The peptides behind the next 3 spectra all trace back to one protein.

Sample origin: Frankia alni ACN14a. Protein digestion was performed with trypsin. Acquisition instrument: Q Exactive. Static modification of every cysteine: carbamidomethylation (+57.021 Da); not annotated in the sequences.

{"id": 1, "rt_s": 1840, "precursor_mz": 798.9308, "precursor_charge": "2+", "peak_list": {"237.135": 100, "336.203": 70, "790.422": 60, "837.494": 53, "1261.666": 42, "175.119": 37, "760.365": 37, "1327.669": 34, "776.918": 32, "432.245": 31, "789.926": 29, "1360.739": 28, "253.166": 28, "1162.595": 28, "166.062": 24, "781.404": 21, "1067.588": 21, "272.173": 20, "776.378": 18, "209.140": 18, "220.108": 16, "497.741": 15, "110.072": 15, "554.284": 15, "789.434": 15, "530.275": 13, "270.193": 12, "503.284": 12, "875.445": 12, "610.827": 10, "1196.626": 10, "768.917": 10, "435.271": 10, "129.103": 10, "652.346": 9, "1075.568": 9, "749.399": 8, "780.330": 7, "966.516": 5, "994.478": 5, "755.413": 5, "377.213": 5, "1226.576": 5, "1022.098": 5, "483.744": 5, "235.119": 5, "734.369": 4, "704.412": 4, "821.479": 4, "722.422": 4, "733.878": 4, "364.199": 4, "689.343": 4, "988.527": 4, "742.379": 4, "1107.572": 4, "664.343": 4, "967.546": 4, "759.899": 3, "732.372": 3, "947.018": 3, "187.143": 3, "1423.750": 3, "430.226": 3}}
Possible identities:
1) VHVVSSLVSGEAPSTK (secure)
Peaks accounted for: y4 = 432.245, y5 +A = 503.284, y7 +GE = 689.343, y8 +S = 776.378, y9 +V = 875.445, y10 +L = 988.527, y11 +S = 1075.568, y12 +S = 1162.595, y13 +V = 1261.666, y14 +V = 1360.739, y15++ +H = 749.399, b2 +VH = 237.135, b3 +V = 336.203, b4 +V = 435.271, b7 +SSL = 722.422, b8 +V = 821.479, y1-H2O = 129.103, b7-H2O = 704.412, a2 = 209.140, prec-H2O++ = 789.926, prec-NH3++ = 790.422, imm. H = 110.072

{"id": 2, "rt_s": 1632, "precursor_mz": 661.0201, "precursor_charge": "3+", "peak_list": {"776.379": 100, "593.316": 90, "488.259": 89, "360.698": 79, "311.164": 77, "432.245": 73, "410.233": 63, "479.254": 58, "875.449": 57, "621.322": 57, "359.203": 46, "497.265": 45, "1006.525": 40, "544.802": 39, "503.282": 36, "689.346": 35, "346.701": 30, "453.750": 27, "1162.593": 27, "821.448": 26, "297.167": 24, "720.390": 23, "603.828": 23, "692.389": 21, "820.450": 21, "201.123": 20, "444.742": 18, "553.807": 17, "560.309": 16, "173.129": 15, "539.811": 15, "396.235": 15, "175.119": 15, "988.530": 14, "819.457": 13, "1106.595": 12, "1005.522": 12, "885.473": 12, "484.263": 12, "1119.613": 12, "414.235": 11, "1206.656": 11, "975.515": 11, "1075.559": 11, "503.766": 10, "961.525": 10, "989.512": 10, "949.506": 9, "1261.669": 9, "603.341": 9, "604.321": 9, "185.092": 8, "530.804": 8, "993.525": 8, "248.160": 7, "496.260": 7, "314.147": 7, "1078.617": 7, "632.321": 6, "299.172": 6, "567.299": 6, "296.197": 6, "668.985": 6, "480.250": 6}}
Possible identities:
1) NNRVHVVSSLVSGEAPSTK (secure)
Peaks accounted for: y2 +TK = 248.160, y4 +PS = 432.245, y5 +A = 503.282, y6 +E = 632.321, y7 +G = 689.346, y8 +S = 776.379, y9 +V = 875.449, y10 +L = 988.530, y11 +S = 1075.559, y12 +S = 1162.593, y13 +V = 1261.669, b4 = 484.263, b5 +H = 621.322, b5++ = 311.164, b6 +V = 720.390, b6++ = 360.698, b7 +V = 819.457, b7++ = 410.233, b8++ +S = 453.750, b9 +S = 993.525, b9++ = 497.265, b10++ +L = 553.807, b11++ +V = 603.341, y4-H2O = 414.235, b8-H2O++ = 444.742, b9-H2O = 975.515, b9-H2O++ = 488.259, b10-H2O++ = 544.802, int(PS) = 185.092
Likely interfering peptide: ISLGQQVPHPSR [z=2] - y1 = 175.119, b2 = 201.123, y3 = 359.203, y4 = 496.260, y5 = 593.316, y9 = 1005.522

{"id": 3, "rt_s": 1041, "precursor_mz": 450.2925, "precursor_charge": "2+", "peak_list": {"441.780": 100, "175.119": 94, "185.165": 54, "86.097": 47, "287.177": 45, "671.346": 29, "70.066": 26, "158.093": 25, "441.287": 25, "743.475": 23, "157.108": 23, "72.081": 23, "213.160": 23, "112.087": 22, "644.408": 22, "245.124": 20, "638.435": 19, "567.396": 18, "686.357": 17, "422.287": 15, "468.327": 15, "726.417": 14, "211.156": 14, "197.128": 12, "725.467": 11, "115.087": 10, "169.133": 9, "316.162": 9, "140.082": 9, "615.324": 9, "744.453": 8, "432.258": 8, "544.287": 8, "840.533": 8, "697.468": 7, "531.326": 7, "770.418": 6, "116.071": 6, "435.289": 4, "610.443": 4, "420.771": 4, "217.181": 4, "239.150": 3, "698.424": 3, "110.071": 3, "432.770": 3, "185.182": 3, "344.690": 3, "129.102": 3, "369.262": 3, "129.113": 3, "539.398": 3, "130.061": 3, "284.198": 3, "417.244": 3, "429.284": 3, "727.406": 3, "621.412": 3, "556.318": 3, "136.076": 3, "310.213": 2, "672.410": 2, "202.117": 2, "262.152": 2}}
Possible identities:
1) RVLVVASR (secure)
Peaks accounted for: y1 +R = 175.119, y2 +S = 262.152, y4 +VA = 432.258, y5 +V = 531.326, y6 +L = 644.408, y7 +V = 743.475, b3 +RVL = 369.262, b4 +V = 468.327, b5 +V = 567.396, b5++ = 284.198, b6 +A = 638.435, b7 +S = 725.467, y1-H2O = 157.108, y1-NH3 = 158.093, y2-NH3 = 245.124, y3-NH3 = 316.162, b2-NH3 = 239.150, b6-NH3 = 621.412, a1 = 129.113, a6 = 610.443, a7 = 697.468, prec-H2O++ = 441.287, prec-NH3++ = 441.780, int(VL-CO) = 185.165, int(VL) = 213.160, imm. V = 72.081, imm. L/I = 86.097, imm. R-NH3 = 112.087

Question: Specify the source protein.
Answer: Large ribosomal subunit protein uL4 (rplD, Q0RRS0).

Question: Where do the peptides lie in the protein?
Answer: NNRVHVVSSLVSGEAPSTK (134-152), VHVVSSLVSGEAPSTK (137-152), RVLVVASR (166-173).

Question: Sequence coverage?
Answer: The protein has 236 residues and they cover 27 of them (11%).